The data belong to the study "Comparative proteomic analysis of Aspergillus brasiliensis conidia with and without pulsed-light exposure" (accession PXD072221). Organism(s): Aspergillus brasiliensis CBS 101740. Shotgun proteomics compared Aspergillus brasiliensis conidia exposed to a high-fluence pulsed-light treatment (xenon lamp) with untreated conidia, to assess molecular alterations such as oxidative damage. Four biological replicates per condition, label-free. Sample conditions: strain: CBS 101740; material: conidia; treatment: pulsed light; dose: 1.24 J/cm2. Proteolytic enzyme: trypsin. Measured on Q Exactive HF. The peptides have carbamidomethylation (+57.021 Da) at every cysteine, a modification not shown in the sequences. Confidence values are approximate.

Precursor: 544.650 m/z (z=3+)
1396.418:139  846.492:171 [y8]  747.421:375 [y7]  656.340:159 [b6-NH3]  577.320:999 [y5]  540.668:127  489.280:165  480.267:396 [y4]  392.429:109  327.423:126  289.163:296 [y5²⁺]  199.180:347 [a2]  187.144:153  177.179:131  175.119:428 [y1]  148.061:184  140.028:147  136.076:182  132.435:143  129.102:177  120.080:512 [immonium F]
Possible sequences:
1. LLGNFQLVGIPPAHR: 90%
Modified residues: none; Chemical formula: C76H122N22O18; Calculated mass: 1630.9307 Da; Matched intensity: 67%; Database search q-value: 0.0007; Organism: Aspergillus brasiliensis